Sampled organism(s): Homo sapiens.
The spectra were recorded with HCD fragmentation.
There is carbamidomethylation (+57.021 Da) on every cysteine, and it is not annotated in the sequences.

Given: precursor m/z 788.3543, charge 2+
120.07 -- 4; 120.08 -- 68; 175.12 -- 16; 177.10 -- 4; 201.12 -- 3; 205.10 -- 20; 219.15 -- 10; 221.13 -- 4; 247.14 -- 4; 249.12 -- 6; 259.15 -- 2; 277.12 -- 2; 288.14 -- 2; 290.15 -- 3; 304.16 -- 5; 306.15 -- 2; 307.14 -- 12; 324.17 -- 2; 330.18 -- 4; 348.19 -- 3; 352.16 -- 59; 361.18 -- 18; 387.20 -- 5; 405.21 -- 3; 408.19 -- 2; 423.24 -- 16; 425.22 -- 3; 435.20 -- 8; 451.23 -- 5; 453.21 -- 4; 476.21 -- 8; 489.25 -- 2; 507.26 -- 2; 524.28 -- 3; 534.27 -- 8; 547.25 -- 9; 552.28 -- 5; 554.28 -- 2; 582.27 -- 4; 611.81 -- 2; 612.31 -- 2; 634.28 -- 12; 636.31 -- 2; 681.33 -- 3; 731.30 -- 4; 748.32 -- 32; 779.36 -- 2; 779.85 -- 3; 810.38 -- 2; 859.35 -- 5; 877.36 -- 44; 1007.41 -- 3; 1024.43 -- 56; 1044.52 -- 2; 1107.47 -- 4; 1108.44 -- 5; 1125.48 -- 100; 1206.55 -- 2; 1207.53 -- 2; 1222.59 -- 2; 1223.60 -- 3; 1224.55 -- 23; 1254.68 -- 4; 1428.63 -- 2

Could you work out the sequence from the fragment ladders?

Precursor m/z = 788.3543, charge = 2+, neutral mass = 1574.694 Da.

Here is the y series, read from the C-terminus and starting from water plus a proton (19.018):
y1 175.12: +156.10 = R
y2 290.15: +115.03 = D
y3 361.18: +71.03 = A
y4 476.21: +115.03 = D
y5 547.25: +71.04 = A
y6 634.28: +87.03 = S
y7 748.32: +114.04 = N
y8 877.36: +129.04 = E
y9 1024.43: +147.07 = F
y10 1125.48: +101.05 = T
y11 1224.55: +99.07 = V
y13 1428.63: +204.08 = a gap that could be F + G
Between the last y ion and the whole peptide (MH+): 147.07 = F

b ladder, starting at 1.007 for a proton, read from the N-terminus:
b2 205.10: +204.09 = a gap that could be F + G
b3 352.16: +147.06 = F
b4 451.23: +99.07 = V
b5 552.28: +101.05 = T

The complement of y 1428.63 lies 57.02 from b 205.10: G

Record: peptide FGFVTFENSADADR, matched; mass 1574.700 Da, calculated.

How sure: 99%
Peak annotations:
- 120.08: F immonium
- 175.12: y1
- 177.10: a2
- 201.12: internal-VT
- 205.10: b2
- 219.15: internal-FV-CO
- 221.13: internal-TF-CO
- 247.14: internal-FV
- 249.12: internal-TF
- 277.12: internal-FE
- 290.15: y2
- 304.16: internal-GFV
- 324.17: a3
- 330.18: internal-FVT-H2O
- 348.19: internal-FVT
- 352.16: b3
- 361.18: y3
- 405.21: internal-GFVT
- 423.24: a4
- 451.23: b4
- 476.21: y4
- 524.28: a5
- 534.27: b5-H2O
- 547.25: y5
- 552.28: b5
- 634.28: y6
- 681.33: b6-H2O
- 731.30: y7-NH3
- 748.32: y7
- 779.36: precursor-H2O++
- 779.85: precursor-NH3++
- 810.38: b7-H2O
- 859.35: y8-H2O
- 877.36: y8
- 1007.41: y9-NH3
- 1024.43: y9
- 1107.47: y10-H2O
- 1108.44: y10-NH3
- 1125.48: y10
- 1207.53: y11-NH3
- 1224.55: y11
- 1428.63: y13